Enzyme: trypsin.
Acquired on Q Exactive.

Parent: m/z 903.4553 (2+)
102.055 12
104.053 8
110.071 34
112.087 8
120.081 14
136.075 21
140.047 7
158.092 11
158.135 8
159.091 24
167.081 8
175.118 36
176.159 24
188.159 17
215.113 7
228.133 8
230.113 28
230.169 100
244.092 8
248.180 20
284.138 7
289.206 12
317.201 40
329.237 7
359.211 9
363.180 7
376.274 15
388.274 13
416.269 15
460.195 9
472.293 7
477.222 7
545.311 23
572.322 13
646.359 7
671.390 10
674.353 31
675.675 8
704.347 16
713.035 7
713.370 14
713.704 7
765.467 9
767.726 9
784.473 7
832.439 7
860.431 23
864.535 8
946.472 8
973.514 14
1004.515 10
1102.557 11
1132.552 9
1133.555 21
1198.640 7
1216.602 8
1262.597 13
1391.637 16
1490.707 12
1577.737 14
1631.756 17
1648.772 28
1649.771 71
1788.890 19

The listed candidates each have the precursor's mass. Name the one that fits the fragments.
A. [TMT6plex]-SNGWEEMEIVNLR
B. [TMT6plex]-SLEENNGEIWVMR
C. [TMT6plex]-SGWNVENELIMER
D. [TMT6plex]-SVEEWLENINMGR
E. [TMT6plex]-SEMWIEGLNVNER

It is D, [TMT6plex]-SVEEWLENINMGR.

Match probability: 0.99
Assigned peaks: Imm-E (102.055), Imm-M (104.053), Imm-R-NH3 (112.087), y1-NH3+ (158.092), Imm-W (159.091), y1+ (175.118), y2-NH3+ (215.113), whole tag (230.169), a1+ (289.206), b1+ (317.201), y3+ (363.180), a2+ (388.274), b2+ (416.269), y4-NH3+ (460.195), y4+ (477.222), b3+ (545.311), a4+ (646.359), b4+ (674.353), y6+ (704.347), a5+ (832.439), b5+ (860.431), y8+ (946.472), b6+ (973.514), b7+ (1102.557), y9+ (1132.552), b8+ (1216.602)